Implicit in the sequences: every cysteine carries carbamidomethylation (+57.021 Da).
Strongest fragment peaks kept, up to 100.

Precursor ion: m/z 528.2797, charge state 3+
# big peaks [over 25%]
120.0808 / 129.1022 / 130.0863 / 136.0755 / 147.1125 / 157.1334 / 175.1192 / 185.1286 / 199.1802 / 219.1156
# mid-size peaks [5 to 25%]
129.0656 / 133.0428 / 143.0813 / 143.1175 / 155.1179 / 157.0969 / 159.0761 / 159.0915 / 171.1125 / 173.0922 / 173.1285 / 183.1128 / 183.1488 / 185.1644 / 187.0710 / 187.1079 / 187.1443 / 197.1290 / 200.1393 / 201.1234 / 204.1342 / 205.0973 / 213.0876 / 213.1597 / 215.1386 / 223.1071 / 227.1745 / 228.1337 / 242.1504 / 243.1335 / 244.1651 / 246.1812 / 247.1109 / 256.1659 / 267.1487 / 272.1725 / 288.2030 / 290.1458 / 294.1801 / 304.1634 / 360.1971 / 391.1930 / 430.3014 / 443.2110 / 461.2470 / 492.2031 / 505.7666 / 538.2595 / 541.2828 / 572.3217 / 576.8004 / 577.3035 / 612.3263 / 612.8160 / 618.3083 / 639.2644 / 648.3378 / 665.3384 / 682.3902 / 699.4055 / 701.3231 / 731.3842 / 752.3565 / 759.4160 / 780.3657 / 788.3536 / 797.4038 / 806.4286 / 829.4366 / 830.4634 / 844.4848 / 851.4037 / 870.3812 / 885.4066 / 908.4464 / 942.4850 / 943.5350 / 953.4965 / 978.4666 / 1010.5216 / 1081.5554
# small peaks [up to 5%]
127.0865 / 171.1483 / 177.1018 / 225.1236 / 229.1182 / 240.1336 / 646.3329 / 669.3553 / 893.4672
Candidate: M[+15.9949]VLAAAGGVDHDALVK
Assignment confidence: 0.99
Mods: oxidation on M1
Calculated monoisotopic mass: 1581.8185 Da
Intensity explained: 27%
Bond coverage: 11 of 15
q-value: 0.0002
Species: Stylophora pistillata
Neutral mass: 1581.817 Da
Residues the ladder does not order: M1-V2, G8-V9, H11-D12, A13-L14
Peak identities:
- y1-H2O, 129.1022
- a2, 219.1156
- y1, 147.1125
- y1-NH3, 130.0863
- b3, 360.1971
- b2, 247.1109
- y13 2+, 612.3263
- y11 2+, 541.2828
- y10, 1010.5216
- b2-CH4SO, 183.1128
- y10 2+, 505.7666
- y6, 682.3902
- y7, 797.4038
- y12 2+ M+1, 577.3035
- y2, 246.1812
- y11, 1081.5554
- y12 2+, 576.8004
- y4, 430.3014
- y9, 953.4965

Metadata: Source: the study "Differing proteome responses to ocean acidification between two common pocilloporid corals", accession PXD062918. Taxonomy: Stylophora pistillata. Proteolysis: trypsin. Fragmentation: HCD.